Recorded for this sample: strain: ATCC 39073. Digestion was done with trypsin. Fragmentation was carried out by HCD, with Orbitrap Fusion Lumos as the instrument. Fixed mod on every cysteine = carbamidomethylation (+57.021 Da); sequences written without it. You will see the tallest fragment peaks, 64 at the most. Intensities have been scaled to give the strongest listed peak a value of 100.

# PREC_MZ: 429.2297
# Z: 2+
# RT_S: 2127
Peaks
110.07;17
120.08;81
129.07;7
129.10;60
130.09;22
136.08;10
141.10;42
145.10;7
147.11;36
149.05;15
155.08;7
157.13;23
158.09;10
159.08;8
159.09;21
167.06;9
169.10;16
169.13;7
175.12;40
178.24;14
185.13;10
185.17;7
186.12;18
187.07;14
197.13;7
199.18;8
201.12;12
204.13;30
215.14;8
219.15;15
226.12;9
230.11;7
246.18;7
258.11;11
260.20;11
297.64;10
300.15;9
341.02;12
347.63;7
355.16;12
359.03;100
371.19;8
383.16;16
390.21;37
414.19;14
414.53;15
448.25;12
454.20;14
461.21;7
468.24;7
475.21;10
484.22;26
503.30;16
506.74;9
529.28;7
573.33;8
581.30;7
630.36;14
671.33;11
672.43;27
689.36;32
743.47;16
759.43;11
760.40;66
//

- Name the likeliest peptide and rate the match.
  PAGELWGK
Confidence: very strong
Other possibilities: -

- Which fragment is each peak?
  y7+ 760.40; y1-H2O+ 129.10; a2+ 141.10; y3+ 390.21; y1+ 147.11; y6+ 689.36; y2+ 204.13; y1-NH3+ 130.09; Imm-W 159.09; y2-H2O+ 186.12; b2+ 169.10; y4+ 503.30; b4+ 355.16; internal-AGE 258.11; internal-GEL 300.15; b3+ 226.12; internal-AGEL 371.19

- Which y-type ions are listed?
  y1, y2, y3, y4, y6 and y7.

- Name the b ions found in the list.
  b2, b3 and b4.

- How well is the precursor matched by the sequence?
  We calculate m/z 429.2294, so the error is +0.6 ppm.

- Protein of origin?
  Aldehyde ferredoxin oxidoreductase (Moth_0722, Q2RKJ9), residues 133 to 140; the same sequence is also encoded elsewhere (other genes: 2).